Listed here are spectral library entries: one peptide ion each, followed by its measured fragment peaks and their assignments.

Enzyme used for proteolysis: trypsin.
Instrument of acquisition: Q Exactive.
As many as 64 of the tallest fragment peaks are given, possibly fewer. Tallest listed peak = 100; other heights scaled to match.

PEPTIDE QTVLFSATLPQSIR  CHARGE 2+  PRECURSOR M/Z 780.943
110.072 9
120.081 19 immonium F
129.102 14
136.076 12
171.113 9
173.129 8 internal TV-CO
175.119 33 y1
184.108 10
185.092 12
185.165 8
187.071 9
194.093 9
200.139 10
201.124 12 internal TV
212.103 43 b2-H2O
213.087 7 b2-NH3
228.134 12
230.113 41 b2
233.164 9
271.141 13
272.171 8
276.166 8
285.155 8
293.161 12
294.144 15
301.114 30
311.171 47 b3-H2O
312.156 8 b3-NH3
313.151 8 internal PQS
329.182 35 b3
330.181 7
347.203 13
386.204 9
396.261 7
397.244 11
424.255 16 b4-H2O
425.239 17 b4-NH3
432.250 9
442.267 10 b4
446.273 27
583.321 17 y5-NH3
600.346 68 y5
618.319 46
660.366 8
713.429 21 y6
731.405 33
749.432 8
771.942 11 p-H2O(2+)
807.438 21
814.477 41 y7
878.472 22
885.517 36 y8
917.481 16
918.490 21
972.546 100 y9
1031.524 13
1032.526 16
1036.528 7
1119.616 96 y10
1129.559 7
1145.575 13
1146.574 35
1232.698 50 y11
1331.778 21 y12
Confidence: 99%